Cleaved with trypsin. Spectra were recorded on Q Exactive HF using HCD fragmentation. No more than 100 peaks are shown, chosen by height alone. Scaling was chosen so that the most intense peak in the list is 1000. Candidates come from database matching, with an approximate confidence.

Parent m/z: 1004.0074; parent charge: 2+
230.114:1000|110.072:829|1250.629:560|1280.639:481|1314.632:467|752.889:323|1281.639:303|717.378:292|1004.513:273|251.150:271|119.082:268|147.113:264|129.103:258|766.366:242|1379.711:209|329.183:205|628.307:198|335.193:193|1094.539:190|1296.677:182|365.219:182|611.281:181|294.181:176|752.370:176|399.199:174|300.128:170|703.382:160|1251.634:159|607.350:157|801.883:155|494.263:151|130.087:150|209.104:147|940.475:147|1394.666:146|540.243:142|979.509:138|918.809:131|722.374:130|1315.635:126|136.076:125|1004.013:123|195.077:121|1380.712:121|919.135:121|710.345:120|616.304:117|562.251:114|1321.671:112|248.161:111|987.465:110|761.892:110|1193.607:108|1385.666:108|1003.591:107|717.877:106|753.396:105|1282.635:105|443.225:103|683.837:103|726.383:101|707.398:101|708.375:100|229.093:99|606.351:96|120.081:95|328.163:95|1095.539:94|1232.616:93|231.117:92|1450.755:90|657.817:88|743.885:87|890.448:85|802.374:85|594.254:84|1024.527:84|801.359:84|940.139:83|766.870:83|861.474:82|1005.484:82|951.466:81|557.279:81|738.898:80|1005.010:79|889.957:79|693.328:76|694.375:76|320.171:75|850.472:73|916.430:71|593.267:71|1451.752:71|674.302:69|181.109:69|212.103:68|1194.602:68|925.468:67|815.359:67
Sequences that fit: {"TQVNNAVSVDEKDIEAFK": "99%"}
Monoisotopic mass: 2005.9956 Da | Precursor mass error: +2.3 ppm | Intensity explained: 42% | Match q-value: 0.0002 | Observed mass: 2006.000 Da | Order not shown by the fragments: T1-Q2
Matched peaks:
147.113: y1
294.181: y2
365.219: y3
494.263: y4
607.350: y5
722.374: y6
850.472: y7
979.509: y8
1094.539: y9
1193.607: y10
1280.639: y11
1379.711: y12
1450.755: y13
230.114: b2
329.183: b3
443.225: b4
628.307: b6
129.103: y1-H2O
130.087: y1-NH3
212.103: b2-H2O
540.243: b5-NH3
611.281: b6-NH3
710.345: b7-NH3
1004.013: prec^2
300.128: internal-NNA
328.163: internal-VNN
399.199: internal-VNNA
120.081: imm(F)
231.117: b2 iso1
1004.513: prec^2 iso1
1005.010: prec^2 iso2
1095.539: y9 iso1
1194.602: y10 iso1
1281.639: y11 iso1
1282.635: y11 iso2
1380.712: y12 iso1
1451.752: y13 iso1